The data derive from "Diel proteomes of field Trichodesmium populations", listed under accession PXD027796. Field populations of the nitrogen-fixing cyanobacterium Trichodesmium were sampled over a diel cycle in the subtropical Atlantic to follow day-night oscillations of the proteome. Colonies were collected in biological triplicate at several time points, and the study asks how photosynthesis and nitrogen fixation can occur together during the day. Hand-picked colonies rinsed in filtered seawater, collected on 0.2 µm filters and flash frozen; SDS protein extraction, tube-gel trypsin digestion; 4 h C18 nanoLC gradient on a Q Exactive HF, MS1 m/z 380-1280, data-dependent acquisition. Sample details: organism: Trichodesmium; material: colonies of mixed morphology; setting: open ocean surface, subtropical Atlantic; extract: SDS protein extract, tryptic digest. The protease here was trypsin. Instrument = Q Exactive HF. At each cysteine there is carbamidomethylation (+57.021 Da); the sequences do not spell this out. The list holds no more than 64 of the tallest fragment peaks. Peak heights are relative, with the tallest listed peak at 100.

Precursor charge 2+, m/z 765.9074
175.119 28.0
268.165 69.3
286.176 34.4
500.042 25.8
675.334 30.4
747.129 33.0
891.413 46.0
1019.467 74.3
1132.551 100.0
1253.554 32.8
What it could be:
1. ITAILQSENEKER - confident, 99%
Monoisotopic mass: 1529.8049 Da
Error: -3.1 ppm
Measured neutral mass: 1529.800 Da
Residues the ladder does not order: I1-A3, S7-E8, N9-E12
Ion assignments: 175.119 is y1 | 675.334 is y5 | 891.413 is y7 | 1019.467 is y8 | 1132.551 is y9 | 286.176 is b3 | 268.165 is b3-H2O